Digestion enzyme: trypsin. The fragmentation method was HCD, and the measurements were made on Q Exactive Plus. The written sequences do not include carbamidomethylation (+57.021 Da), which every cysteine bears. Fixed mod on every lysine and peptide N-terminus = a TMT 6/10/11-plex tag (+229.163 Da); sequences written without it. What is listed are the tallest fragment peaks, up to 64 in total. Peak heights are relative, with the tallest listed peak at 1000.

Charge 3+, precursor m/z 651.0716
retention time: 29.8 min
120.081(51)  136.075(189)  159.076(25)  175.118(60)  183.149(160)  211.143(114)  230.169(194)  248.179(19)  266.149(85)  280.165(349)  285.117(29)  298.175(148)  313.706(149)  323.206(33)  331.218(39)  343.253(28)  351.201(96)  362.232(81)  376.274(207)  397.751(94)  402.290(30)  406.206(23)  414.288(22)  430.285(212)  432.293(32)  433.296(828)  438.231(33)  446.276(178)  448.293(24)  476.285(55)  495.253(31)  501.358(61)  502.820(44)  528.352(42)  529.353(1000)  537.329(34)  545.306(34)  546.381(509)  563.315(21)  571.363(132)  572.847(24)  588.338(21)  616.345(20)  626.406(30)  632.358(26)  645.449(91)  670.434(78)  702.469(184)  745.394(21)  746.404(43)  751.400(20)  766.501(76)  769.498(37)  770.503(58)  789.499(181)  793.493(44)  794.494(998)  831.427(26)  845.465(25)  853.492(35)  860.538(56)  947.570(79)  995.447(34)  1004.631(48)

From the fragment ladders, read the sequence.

The precursor's neutral mass is 1950.193 Da, given m/z 651.0716 and charge 3+.

Here is the y series, read from the C-terminus and starting from water plus a proton (19.018):
y1 376.274: +357.256 = K(+229.16)
y2 433.296: +57.022 = G
y3 546.381: +113.085 = L/I
y4 645.449: +99.068 = V
y5 702.469: +57.020 = G
y6 789.499: +87.030 = S
y7 860.538: +71.039 = A
y8 947.570: +87.032 = S
From: last y ion; to: whole peptide (MH+); difference: 1003.63 = unidentified residues

b series | from N-terminus | start H+ (1.007):
b1 331.218: +330.211 = T with the terminal +229.16
b2 430.285: +99.067 = V
b3 529.353: +99.068 = V
b4 626.406: +97.053 = P
b6 794.494: +168.088 = perhaps A + P (order unknown)
b8 1004.631: +210.137 = perhaps L/I + P (order unknown)

These steps get as far as TVVP<gap 168.088><gap 210.137>SASGVLGK, leaving the gaps open. L stands for leucine or isoleucine, which have the same mass.

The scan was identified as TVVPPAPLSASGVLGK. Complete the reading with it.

168.088 = PA (calculated 168.090)
210.137 = PL (calculated 210.137)
Peptide mass: 1950.192 Da (calculated).

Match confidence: confident
Identified fragments:
y1 376.27
y2 433.30
y3 546.38
y4 645.45
y5 702.47
y6 789.50
y7 860.54
y8 947.57
b1 331.22
b2 430.29
b3 529.35
b4 626.41
b6 794.49
b8 1004.63
a2 402.29
a3 501.36
a6 766.50
int SA 159.08
int PL-28 183.15
int PL 211.14
int PPA 266.15
int PLS-18 280.17
int PLS 298.18
int PPAPL 476.29
int PPAPLS 563.32
tag ion 230.17